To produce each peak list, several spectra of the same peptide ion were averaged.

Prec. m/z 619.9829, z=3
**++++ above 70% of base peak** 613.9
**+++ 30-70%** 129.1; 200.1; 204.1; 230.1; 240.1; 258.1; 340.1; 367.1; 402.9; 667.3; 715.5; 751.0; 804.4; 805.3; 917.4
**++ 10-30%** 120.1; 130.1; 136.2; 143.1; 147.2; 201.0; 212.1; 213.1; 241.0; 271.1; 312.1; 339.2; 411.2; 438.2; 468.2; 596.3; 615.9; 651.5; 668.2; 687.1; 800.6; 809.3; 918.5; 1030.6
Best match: Q[+0.9840]EVAGAAAELLHAASAYGK (confidence 0.99)
Formula: C81H128N22O28
Interpreted peaks:
613.9,parent-H2O 3+
715.5,y15 2+
751.0,y16 2+
804.4,y8
340.1,b3-H2O
204.1,y2
129.1,y1-H2O
667.3,y7
402.9,y8 2+
805.3,y8 isotope
917.4,y9
367.1,y3
651.5,y13 2+
615.9,y12 2+
596.3,y6 or b12 2+
136.2,imm. Y
147.2,y1
668.2,y7 isotope
468.2,b5-H2O
800.6,y17 2+
1030.6,y10
918.5,y9 isotope
687.1,y14 2+
438.2,y4
411.2,b4-H2O or y12 3+

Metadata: Sample organism: Zea mays. MS/MS fragmentation: HCD. Low-resolution MS/MS; allow 0.5 m/z on fragment masses.